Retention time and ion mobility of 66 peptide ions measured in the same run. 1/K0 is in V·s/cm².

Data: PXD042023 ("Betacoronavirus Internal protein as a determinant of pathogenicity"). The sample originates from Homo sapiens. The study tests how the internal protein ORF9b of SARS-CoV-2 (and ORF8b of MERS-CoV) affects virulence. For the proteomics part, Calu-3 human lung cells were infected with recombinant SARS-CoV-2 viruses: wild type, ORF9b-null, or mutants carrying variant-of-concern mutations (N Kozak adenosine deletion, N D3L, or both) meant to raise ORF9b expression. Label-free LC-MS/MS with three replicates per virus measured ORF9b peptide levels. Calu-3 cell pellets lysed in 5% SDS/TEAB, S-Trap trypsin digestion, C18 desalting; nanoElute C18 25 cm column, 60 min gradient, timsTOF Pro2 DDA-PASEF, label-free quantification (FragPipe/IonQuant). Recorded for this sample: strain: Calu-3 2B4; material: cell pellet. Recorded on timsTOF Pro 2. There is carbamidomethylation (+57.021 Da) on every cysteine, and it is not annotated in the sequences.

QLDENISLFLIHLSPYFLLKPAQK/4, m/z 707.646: 55.2 min, 1/K0 0.956
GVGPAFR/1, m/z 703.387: 29.3 min, 1/K0 0.990
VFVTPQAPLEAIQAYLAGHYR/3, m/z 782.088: 53.1 min, 1/K0 1.032
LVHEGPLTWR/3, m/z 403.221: 27.0 min, 1/K0 0.736
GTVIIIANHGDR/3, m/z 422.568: 20.2 min, 1/K0 0.753
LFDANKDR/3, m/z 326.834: 11.2 min, 1/K0 0.713
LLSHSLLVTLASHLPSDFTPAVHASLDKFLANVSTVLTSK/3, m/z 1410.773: 56.7 min, 1/K0 1.414
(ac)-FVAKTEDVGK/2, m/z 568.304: 21.0 min, 1/K0 0.888
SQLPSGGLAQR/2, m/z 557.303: 15.3 min, 1/K0 0.907
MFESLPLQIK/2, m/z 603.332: 43.2 min, 1/K0 0.927
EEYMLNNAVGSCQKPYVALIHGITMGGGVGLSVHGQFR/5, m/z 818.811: 46.1 min, 1/K0 1.084
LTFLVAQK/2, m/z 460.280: 32.5 min, 1/K0 0.819
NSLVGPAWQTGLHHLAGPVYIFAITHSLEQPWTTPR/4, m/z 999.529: 51.9 min, 1/K0 1.222
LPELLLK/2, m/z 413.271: 37.9 min, 1/K0 0.785
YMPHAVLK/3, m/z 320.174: 17.2 min, 1/K0 0.720
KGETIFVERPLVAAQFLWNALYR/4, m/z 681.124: 53.7 min, 1/K0 0.975
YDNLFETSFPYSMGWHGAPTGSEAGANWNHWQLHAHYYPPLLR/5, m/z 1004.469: 48.1 min, 1/K0 1.175
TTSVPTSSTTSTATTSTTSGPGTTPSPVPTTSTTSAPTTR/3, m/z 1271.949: 30.7 min, 1/K0 1.177
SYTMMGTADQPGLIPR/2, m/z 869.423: 38.9 min, 1/K0 1.089
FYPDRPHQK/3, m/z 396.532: 9.4 min, 1/K0 0.712
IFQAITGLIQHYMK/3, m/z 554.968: 48.7 min, 1/K0 0.854
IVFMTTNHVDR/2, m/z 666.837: 24.2 min, 1/K0 0.970
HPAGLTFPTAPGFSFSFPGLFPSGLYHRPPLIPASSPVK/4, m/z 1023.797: 52.2 min, 1/K0 1.186
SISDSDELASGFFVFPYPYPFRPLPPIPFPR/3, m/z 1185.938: 57.8 min, 1/K0 1.132
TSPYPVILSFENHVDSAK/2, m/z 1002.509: 42.0 min, 1/K0 1.253
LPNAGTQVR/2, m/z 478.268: 15.0 min, 1/K0 0.832
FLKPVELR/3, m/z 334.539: 25.0 min, 1/K0 0.727
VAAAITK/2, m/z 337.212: 10.0 min, 1/K0 0.695
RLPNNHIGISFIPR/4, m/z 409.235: 31.6 min, 1/K0 0.787
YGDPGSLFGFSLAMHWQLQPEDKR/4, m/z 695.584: 50.1 min, 1/K0 0.978
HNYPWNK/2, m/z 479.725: 13.5 min, 1/K0 0.799
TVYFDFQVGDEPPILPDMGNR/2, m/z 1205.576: 51.7 min, 1/K0 1.302
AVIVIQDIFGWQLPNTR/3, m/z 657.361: 54.4 min, 1/K0 0.866
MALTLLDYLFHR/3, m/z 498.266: 53.2 min, 1/K0 0.820
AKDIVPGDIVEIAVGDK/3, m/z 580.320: 42.5 min, 1/K0 0.873
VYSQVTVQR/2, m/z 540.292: 16.6 min, 1/K0 0.860
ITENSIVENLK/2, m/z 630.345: 32.1 min, 1/K0 0.963
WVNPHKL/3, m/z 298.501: 15.8 min, 1/K0 0.684
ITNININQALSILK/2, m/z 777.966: 48.4 min, 1/K0 1.071
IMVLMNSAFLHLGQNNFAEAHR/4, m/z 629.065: 44.7 min, 1/K0 0.903
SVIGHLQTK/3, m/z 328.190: 13.5 min, 1/K0 0.724
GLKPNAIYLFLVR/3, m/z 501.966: 45.8 min, 1/K0 0.818
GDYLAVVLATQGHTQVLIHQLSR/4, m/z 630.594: 46.0 min, 1/K0 0.921
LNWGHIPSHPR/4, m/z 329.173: 20.4 min, 1/K0 0.697
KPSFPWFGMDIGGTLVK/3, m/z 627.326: 49.1 min, 1/K0 0.860
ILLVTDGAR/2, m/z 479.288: 28.5 min, 1/K0 0.833
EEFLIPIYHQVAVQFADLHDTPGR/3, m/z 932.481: 49.7 min, 1/K0 1.138
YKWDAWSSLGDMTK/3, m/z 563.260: 41.4 min, 1/K0 0.810
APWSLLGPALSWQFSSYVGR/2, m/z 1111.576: 55.4 min, 1/K0 1.258
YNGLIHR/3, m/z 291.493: 12.1 min, 1/K0 0.672
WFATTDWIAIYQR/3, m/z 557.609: 50.0 min, 1/K0 0.829
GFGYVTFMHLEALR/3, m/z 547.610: 45.5 min, 1/K0 0.886
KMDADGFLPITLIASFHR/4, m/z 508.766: 50.1 min, 1/K0 0.848
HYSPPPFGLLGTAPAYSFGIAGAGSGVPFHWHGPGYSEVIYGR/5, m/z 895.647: 50.7 min, 1/K0 1.120
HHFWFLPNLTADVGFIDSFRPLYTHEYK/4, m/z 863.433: 51.9 min, 1/K0 1.055
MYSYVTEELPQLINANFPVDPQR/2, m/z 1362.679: 52.5 min, 1/K0 1.368
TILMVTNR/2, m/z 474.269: 25.7 min, 1/K0 0.835
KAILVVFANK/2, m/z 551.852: 29.2 min, 1/K0 0.902
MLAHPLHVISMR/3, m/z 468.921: 26.1 min, 1/K0 0.866
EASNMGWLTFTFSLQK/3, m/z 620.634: 52.4 min, 1/K0 0.914
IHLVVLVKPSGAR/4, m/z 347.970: 26.6 min, 1/K0 0.754
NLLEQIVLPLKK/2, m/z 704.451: 44.6 min, 1/K0 1.036
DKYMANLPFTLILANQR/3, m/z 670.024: 49.8 min, 1/K0 0.940
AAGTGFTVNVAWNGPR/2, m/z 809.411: 39.6 min, 1/K0 1.152
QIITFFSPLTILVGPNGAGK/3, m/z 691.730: 56.8 min, 1/K0 0.991
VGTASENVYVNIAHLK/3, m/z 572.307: 33.9 min, 1/K0 0.868